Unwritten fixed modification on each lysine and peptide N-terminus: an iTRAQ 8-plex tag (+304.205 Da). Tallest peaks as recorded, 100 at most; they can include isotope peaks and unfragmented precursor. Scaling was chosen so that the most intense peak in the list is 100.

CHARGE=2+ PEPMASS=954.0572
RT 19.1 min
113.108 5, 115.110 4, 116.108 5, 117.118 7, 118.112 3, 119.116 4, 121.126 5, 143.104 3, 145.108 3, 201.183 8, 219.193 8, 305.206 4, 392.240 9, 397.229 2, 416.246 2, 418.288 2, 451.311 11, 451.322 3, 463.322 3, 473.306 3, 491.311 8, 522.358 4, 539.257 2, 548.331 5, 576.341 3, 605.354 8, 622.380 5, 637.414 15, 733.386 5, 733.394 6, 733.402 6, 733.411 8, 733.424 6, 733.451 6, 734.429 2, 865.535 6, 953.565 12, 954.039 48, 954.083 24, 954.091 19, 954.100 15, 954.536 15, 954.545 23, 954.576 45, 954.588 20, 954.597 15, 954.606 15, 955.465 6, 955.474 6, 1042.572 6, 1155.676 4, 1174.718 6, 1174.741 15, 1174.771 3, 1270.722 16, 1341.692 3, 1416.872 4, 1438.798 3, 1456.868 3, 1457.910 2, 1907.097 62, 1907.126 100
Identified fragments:
113.108 reporter
115.110 reporter
116.108 reporter
117.118 reporter
118.112 reporter
119.116 reporter
392.240 b1+
451.322 y1+
463.322 a2+
473.306 b2-H2O+
491.311 b2+
548.331 b3+
605.354 b4+
637.414 y3+
733.411 b5+
734.429 y4-H2O+
865.535 y5+
1174.741 y8+
1270.722 b10+
1438.798 b12-H2O+
1907.126 precursor+
Likeliest peptide: SVGGQPIVIDSVK [0.99]
Calculated monoisotopic mass: 1906.1349 Da
Share of listed intensity explained: 34%
Precursor neutral mass: 1906.100 Da
Order taken from the database: P6-V8, I9-D10, S11-V12

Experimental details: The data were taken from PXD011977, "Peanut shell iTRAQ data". Organism: Arachis hypogaea. Recorded for this sample: run type: fraction series; material: shell; extract: high-pH reversed-phase peptide fraction; itraq channels: mixed treatment conditions. Proteolysis: trypsin. Acquisition was done on TripleTOF 5600.